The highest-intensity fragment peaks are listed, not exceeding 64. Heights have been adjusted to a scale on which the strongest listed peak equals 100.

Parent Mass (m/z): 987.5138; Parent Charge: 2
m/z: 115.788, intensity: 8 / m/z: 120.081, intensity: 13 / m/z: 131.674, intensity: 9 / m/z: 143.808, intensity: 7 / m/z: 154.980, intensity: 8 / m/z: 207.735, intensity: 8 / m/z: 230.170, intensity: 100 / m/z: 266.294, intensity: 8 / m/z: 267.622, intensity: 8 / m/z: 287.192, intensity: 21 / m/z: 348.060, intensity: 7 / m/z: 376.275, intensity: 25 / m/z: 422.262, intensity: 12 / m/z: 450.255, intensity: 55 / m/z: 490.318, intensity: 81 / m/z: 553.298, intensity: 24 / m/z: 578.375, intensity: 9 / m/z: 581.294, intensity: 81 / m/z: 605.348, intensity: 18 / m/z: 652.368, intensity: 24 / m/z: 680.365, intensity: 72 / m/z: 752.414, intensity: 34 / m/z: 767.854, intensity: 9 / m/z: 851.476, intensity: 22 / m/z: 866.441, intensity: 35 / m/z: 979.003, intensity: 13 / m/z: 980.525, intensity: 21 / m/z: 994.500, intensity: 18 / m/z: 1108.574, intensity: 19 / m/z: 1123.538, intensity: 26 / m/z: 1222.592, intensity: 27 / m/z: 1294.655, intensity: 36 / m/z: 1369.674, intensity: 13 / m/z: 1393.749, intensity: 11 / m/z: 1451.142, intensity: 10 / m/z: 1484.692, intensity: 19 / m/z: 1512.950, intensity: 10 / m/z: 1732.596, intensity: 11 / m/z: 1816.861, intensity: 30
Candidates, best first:
#1 [+229.1629]-GYMVWQEVFDNK[+229.1629] [99%]
Modified residues: a TMT 6/10/11-plex tag on the N-terminus and a TMT 6/10/11-plex tag on K12; Formula: C86[13C]8H138N18[15N]2O24S; Calculated mass: 1973.0123 Da; Intensity explained: 85%; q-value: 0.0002; Source protein: Beta-hexosaminidase (HEXB, F1NTQ2); Residues: 401-412; Order not shown by the fragments: none
Peak identities: 230.170 -> tag ion; 581.294 -> b3; 490.318 -> y2; 680.365 -> b4; 450.255 -> b2; 1294.655 -> y8; 866.441 -> b5; 752.414 -> y4; 1222.592 -> b8; 1123.538 -> b7; 376.275 -> y1; 652.368 -> a4; 553.298 -> a3; 851.476 -> y5; 980.525 -> y6; 287.192 -> b1; 1484.692 -> b10; 1108.574 -> y7; 605.348 -> y3; 994.500 -> b6; 1369.674 -> b9; 979.003 -> parent-NH3(2+); 120.081 -> immonium F; 422.262 -> a2; 1393.749 -> y9

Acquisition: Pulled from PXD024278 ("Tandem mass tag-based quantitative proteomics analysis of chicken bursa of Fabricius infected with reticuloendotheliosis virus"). Derived from Gallus gallus. Proteins were digested with trypsin. Peptides were fragmented with HCD and the spectra were recorded on Q Exactive Plus.